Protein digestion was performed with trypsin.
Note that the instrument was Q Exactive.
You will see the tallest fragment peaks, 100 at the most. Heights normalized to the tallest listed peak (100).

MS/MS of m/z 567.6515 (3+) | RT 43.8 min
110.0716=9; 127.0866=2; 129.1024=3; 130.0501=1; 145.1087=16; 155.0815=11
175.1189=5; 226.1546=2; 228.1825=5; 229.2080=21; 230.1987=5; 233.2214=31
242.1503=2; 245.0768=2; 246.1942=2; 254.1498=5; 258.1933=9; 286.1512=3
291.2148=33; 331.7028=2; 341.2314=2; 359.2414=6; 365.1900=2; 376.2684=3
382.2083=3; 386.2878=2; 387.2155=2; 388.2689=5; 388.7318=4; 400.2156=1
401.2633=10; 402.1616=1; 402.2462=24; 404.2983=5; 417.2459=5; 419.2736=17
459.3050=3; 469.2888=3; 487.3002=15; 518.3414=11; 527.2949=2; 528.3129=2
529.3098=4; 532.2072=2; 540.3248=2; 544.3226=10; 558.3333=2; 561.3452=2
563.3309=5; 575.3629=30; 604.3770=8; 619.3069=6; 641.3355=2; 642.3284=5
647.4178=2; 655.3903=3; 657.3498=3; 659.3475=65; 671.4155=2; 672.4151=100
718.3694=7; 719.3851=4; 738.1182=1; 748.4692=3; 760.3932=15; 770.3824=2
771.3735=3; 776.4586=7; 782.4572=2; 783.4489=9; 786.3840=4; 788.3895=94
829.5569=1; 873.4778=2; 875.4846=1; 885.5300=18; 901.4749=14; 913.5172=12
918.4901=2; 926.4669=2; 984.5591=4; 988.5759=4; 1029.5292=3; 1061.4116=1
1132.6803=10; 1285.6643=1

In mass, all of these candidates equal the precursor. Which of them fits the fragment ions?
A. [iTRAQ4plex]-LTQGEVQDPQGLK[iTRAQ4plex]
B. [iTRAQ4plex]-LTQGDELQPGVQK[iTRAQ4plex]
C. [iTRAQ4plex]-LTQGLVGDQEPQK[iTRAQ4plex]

B. Count the b and y ions that match: 6 for A, 13 for B and 7 for C.

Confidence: 99%
Peak assignments: 127.09 is int. PG-CO; 145.11 is tag ion; 155.08 is int. PG; 230.20 is a1; 242.15 is int. LQ; 245.08 is int. DE; 254.15 is int. PGV; 258.19 is b1; 291.21 is y1; 341.23 is b2-H2O; 359.24 is b2; 382.21 is int. QPGV; 401.26 is y2-H2O; 402.16 is int. TQGD; 402.25 is y2-NH3; 419.27 is y2; 459.31 is a3; 469.29 is b3-H2O; 487.30 is b3; 518.34 is y3; 527.29 is b4-NH3; 544.32 is b4; 558.33 is y4-NH3; 575.36 is y4; 641.34 is b5-H2O; 655.39 is y5-NH3; 659.35 is b5; 672.42 is y5; 760.39 is a6; 770.38 is b6-H2O; 783.45 is y6-NH3; 788.39 is b6; 873.48 is a7; 901.47 is b7; 1029.53 is b8
Another precursor seems to contribute: [iTRAQ4plex]-K[iTRAQ4plex]VMEHAVSDLER (3+), giving 175.12 is y1; 417.25 is y3; 619.31 is y5; 647.42 is b3; 718.37 is y6; 776.46 is b4; 913.52 is b5; 926.47 is y8; 984.56 is b6